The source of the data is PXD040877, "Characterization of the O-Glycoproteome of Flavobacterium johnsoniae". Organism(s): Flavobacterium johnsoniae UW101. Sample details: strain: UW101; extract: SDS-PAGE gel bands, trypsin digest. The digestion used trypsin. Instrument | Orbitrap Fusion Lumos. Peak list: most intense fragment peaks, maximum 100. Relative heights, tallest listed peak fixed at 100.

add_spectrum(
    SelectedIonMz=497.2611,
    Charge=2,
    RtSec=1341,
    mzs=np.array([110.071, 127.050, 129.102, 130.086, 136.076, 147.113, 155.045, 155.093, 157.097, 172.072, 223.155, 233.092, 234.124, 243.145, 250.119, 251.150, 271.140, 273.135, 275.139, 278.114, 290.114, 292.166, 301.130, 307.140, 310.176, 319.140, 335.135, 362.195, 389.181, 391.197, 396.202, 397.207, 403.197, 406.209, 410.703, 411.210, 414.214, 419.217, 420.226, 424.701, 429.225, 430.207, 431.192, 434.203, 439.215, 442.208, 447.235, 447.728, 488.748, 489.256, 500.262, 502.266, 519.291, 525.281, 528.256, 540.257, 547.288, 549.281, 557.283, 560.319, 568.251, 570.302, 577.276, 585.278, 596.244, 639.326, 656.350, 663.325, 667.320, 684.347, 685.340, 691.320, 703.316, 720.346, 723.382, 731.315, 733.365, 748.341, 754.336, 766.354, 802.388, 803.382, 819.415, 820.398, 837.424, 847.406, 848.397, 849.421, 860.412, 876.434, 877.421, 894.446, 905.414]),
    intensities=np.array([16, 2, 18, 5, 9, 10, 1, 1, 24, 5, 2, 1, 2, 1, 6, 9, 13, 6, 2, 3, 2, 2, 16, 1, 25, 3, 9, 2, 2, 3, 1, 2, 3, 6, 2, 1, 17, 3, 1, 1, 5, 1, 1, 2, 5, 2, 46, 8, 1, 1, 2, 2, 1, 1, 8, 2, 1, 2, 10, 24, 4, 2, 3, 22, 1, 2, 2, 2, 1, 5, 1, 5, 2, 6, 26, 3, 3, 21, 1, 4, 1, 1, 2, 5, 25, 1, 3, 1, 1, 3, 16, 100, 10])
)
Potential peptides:
1. VGNYLHYK: very high
Mods: none
Formula: C47H68N12O12
Monoisotopic mass: 992.5080 Da
Mass error: -0.3 ppm
Intensity explained: 77%
Species: Flavobacterium johnsoniae
Measured neutral mass: 992.508 Da
Assignments: 147.11 y1, 310.18 y2, 447.24 y3, 560.32 y4, 723.38 y5, 362.20 y5 2+, 837.42 y6, 419.22 y6 2+, 894.45 y7, 447.73 y7 2+, 157.10 b2, 271.14 b3, 434.20 b4, 547.29 b5, 684.35 b6, 847.41 b7, 130.09 y1-NH3, 292.17 y2-H2O, 429.23 y3-H2O, 430.21 y3-NH3, 820.40 y6-NH3, 410.70 y6-NH3 2+, 877.42 y7-NH3, 439.22 y7-NH3 2+, 667.32 b6-NH3, 129.10 a2, 243.15 a3, 406.21 a4, 519.29 a5, 656.35 a6, 819.42 a7, 488.75 prec-NH3 2+, 172.07 int(GN), 223.16 int(LH-CO), 250.12 int(NY-CO), 251.15 int(LH), 273.14 int(HY-CO), 278.11 int(NY), 301.13 int(HY), 335.14 int(GNY), 391.20 int(NYL), 414.21 int(YLH), 528.26 int(NYLH), 577.28 int(YLHY), 110.07 immonium H, 136.08 immonium Y